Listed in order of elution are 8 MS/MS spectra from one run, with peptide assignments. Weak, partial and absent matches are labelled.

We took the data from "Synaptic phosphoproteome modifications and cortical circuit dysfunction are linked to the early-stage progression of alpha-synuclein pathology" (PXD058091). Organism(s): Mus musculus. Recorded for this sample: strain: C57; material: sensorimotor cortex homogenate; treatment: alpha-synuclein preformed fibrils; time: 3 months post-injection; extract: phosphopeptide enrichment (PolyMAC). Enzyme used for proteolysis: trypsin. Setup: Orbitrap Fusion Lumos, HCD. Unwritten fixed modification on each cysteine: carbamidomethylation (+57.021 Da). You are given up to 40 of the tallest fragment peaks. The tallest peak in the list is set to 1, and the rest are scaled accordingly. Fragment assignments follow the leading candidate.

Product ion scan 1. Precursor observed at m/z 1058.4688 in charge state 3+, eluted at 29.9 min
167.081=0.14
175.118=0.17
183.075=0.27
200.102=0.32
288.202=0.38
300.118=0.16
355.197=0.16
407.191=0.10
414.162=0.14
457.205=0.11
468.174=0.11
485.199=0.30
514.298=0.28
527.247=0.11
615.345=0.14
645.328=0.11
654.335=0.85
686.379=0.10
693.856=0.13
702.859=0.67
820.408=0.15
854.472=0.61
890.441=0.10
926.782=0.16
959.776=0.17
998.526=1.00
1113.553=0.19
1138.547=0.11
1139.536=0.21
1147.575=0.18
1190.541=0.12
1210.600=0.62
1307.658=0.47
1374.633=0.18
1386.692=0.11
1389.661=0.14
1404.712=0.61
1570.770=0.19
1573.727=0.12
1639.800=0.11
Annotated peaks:
- 175.118: y1 +R
- 288.202: y2 +I
- 514.298: y4 +PE
- 615.345: y5 +T
- 686.379: y6 +A
- 854.472: y8 +PA
- 998.526: y10 +GS
- 1113.553: y11 +D
- 1210.600: y12 +P
- 1307.658: y13 +P
- 654.335: y13++
- 1404.712: y14 +P
- 702.859: y14++
- 200.102: b2 +AQ
- 645.328: y13-H2O++
- 1386.692: y14-H2O
- 693.856: y14-H2O++
- 1570.770: y16-H3PO4
- 183.075: b2-NH3
- 300.118: internal-PSD
- 355.197: internal-PEK
- 407.191: internal-PPPD
- 414.162: internal-PSDN
- 485.199: internal-PSDNA
Top hit: AQPSDNAPEKGNKS(+79.97)PS(+79.97)PPPDGSPAATPEIR picked at isotope +1, probability 45%; else AQPS(+79.97)DN(+0.98)APEKGNKSPS(+79.97)PPPDGSPAATPEIR, probability 20%; else AQPS(+79.97)DNAPEKGN(+0.98)KSPS(+79.97)PPPDGSPAATPEIR, probability 10%; else AQPS(+79.97)DNAPEKGNKSPS(+79.97)PPPDGSPAATPEIR picked at isotope +1, probability 10%
Protein match: Myc box-dependent-interacting protein 1 (Bin1, O08539)

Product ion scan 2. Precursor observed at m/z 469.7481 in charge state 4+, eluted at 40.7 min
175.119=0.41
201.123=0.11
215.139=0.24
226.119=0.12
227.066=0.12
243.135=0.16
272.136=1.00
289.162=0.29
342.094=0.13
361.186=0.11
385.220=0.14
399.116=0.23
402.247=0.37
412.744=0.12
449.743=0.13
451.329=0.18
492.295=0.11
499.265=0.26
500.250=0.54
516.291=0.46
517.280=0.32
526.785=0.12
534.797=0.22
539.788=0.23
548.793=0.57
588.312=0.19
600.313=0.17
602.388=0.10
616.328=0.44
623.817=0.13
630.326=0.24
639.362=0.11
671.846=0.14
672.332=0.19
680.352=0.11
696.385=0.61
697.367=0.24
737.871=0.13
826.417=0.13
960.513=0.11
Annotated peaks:
- 175.119: y1 +R
- 289.162: y2 +N
- 402.247: y3 +L
- 516.291: y4 +N
- 272.136: b2 +RN(+0.98)
- 385.220: b3 +L
- 500.250: b4 +D
- 449.743: b7++ +IER
- 548.793: b9++ +PT
- 630.326: b10++ +Y
- 737.871: b12++ +TN
- 499.265: y4-NH3
- 600.313: y5-NH3
- 623.817: y10-NH3++
- 680.352: y11-NH3++
- 539.788: b9-H2O++
- 671.846: b11-H2O++
- 672.332: b11-NH3++
- 215.139: internal-IE-CO
- 243.135: internal-IE
Top hit: RN(+0.98)LDIERPTYTNLNR, probability 90%
Calculated monoisotopic mass: 1874.9599 Da; Share of listed intensity explained: 61%

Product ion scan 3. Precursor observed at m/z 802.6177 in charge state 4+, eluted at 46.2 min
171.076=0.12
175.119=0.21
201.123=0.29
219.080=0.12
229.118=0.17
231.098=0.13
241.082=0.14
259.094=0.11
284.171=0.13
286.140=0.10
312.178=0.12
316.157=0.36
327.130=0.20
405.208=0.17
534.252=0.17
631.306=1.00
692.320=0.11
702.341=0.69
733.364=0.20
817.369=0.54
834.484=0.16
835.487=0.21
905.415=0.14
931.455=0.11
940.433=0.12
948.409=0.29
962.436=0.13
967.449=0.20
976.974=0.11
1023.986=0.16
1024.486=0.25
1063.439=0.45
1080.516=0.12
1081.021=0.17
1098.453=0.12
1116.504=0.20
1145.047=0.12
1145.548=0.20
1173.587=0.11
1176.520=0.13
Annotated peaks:
- 284.171: y2 +HK
- 733.364: y6
- 905.415: y8 +GN(+0.98)
- 962.436: y9 +G
- 1116.504: y11 +GP
- 967.449: y18++
- 1023.986: y19++ +L
- 1080.516: y20++ +I
- 1145.047: y21++ +E
- 259.094: b2 +EE
- 241.082: b2-H2O
- 231.098: a2
- 286.140: internal-GVE
- 327.130: internal-DGPG
- 1024.486: y19++ isotope
- 1081.021: y20++ isotope
- 1145.548: y21++ isotope
Top hit: EESSGEGSGVEILANRPYTDGPGGN(+0.98)GQYTHK, probability 90%
Calculated monoisotopic mass: 3206.4388 Da; Share of listed intensity explained: 32%; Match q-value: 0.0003; Protein match: Membrane-associated phosphatidylinositol transfer protein 1 (Pitpnm1, O35954)

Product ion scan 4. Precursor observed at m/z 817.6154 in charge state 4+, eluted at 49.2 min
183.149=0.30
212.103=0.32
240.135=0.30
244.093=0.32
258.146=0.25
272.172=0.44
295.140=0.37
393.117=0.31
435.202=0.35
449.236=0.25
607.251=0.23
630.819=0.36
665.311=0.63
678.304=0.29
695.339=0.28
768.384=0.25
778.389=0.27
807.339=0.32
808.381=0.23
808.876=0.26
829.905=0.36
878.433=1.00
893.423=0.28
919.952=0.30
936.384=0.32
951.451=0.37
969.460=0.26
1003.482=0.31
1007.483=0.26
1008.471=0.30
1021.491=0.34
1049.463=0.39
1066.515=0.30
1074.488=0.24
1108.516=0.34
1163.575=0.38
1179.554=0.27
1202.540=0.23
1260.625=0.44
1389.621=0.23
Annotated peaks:
- 435.202: y4
- 607.251: y6 +GD
- 807.339: y8 +EA
- 936.384: y9 +E
- 1049.463: y10 +L
- 829.905: y16++
- 878.433: y17++ +P
- 1074.488: y20++ +PNT(+79.97)
- 258.146: b2 +EK
- 919.952: y18-H3PO4++
- 240.135: b2-H2O
- 1021.491: b10-H3PO4
- 244.093: internal-AGD
- 393.117: internal-PNT(+79.97)
Top hit: EKS(+79.97)PPDQSAVPNT(+79.97)PPSTPVKLEEAGDGCAK picked at isotope +1, probability 60%; else EKSPPDQS(+79.97)AVPNT(+79.97)PPSTPVKLEEAGDGCAK picked at isotope +1, probability 30%
Too few site-determining ions to place the modification firmly.

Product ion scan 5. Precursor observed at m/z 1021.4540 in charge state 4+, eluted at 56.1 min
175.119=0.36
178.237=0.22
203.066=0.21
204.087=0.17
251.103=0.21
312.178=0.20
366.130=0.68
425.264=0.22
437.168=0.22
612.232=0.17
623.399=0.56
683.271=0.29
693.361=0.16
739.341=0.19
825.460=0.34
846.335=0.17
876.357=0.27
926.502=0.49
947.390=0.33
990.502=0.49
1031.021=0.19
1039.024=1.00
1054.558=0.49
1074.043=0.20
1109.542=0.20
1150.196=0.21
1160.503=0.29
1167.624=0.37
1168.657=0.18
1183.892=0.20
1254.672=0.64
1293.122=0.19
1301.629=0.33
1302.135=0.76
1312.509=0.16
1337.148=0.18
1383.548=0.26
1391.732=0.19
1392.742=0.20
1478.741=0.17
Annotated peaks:
- 175.119: y1 +R
- 312.178: y2 +H
- 425.264: y3 +I
- 623.399: y5 +VV
- 825.460: y7 +SD
- 926.502: y8 +T
- 1054.558: y9 +Q
- 1254.672: y11 +SL
- 1391.732: y12 +H
- 990.502: y18++
- 1039.024: y19++ +P
- 203.066: b2 +SD
- 366.130: b3 +Y
- 437.168: b4 +A
- 1301.629: y25-H3PO4++
- 1337.148: y26-H3PO4++
- 683.271: b6-H2O
- 612.232: b11-NH3++
- 251.103: internal-YS
- 1302.135: y25-H3PO4++ isotope
- 1392.742: y12 isotope
Top hit: SDYATYSNSNHAAPSSNAS(+79.97)PPEGFASHSLQTSDVVIHR picked at isotope +1, probability 50%; else SDYATYSNSNHAAPS(+79.97)SNASPPEGFASHSLQTSDVVIHR picked at isotope +1, probability 15%; else SDYATYSNSNHAAPSS(+79.97)NASPPEGFASHSLQTSDVVIHR picked at isotope +1, probability 15%
Too few site-determining ions to place the modification firmly.

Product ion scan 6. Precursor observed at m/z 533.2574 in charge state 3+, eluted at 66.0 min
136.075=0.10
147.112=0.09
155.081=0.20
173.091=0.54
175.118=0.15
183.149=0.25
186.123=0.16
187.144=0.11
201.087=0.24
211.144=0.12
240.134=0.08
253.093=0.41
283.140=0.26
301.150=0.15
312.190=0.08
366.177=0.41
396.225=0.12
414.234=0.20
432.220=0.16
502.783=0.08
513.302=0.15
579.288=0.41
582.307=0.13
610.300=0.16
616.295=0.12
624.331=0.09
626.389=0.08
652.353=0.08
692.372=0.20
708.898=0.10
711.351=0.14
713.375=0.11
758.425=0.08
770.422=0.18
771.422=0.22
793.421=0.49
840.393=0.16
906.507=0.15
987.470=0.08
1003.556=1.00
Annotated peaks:
- 147.112: y1 +K
- 582.307: y4 +FCK
- 711.351: y5 +E
- 840.393: y6 +E
- 987.470: y7 +F
- 616.295: y9++ +PF
- 253.093: b2 +DH
- 366.177: b3 +I
- 610.300: b5 +PF
- 283.140: y4-NH3++
Top hit: DHIPFFEEFCKK picked at isotope +1, probability 99%
Calculated monoisotopic mass: 1595.7443 Da; Share of listed intensity explained: 24%; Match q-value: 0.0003; Protein match: Serine incorporator 5 (Serinc5, Q8BHJ6)

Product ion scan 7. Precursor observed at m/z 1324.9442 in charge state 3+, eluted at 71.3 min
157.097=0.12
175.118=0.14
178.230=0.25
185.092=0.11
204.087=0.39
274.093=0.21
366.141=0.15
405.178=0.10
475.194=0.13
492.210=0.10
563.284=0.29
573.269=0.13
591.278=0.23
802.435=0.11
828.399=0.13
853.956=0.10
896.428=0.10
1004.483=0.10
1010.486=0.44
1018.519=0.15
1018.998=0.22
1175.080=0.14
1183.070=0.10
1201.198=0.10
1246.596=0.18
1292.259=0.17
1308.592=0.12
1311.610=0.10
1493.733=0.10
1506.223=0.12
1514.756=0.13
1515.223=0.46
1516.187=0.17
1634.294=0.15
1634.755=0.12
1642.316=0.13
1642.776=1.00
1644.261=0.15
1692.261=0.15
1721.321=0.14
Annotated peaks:
- 175.118: y1 +R
- 896.428: y18++
- 1018.519: y20++ +PF
- 1183.070: y23++ +AEE
- 1642.776: y32++
- 185.092: b2 +SP
- 492.210: b5 +SYG
- 591.278: b6 +V
- 1642.316: y33-H3PO4++
- 573.269: b6-H2O
- 828.399: b9-H2O
- 157.097: a2
- 563.284: a6
- 405.178: internal-PSYG
Top hit: SPSYGVPSAPPTLEGS(+79.97)AEEPFPGGGEGPRPGPSSEQLNR picked at isotope +1, probability 20%; else SPSYGVPS(+79.97)APPTLEGSAEEPFPGGGEGPRPGPSSEQLNR picked at isotope +1, probability 20%; else SPSYGVPSAPPT(+79.97)LEGSAEEPFPGGGEGPRPGPSSEQLNR picked at isotope +1, probability 10%; else SPSYGVPS(+79.97)APPTLEGSAEEPFPGGGEGPRPGPSSEQLN(+0.98)R, probability 5%

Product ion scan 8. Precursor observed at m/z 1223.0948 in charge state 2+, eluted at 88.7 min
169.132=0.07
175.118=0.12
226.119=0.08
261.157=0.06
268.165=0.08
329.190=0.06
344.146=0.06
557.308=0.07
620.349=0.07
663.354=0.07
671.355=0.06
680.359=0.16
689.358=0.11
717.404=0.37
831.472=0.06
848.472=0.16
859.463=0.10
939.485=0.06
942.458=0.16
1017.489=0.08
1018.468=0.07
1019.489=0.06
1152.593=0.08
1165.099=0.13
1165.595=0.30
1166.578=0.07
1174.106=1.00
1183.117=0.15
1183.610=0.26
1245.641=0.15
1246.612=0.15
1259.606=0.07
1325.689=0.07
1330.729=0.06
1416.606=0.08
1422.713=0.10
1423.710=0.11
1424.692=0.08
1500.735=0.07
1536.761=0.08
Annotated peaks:
- 175.118: y1 +R
- 848.472: y7
- 1017.489: b9
Top hit: RGIEFPMADLDALS(+79.97)PIHTPQR picked at isotope +1, probability 45%; else PLRGGYNPLTGEGGGTCSWRPGR, probability 20%
The fragments do not clearly separate these candidates.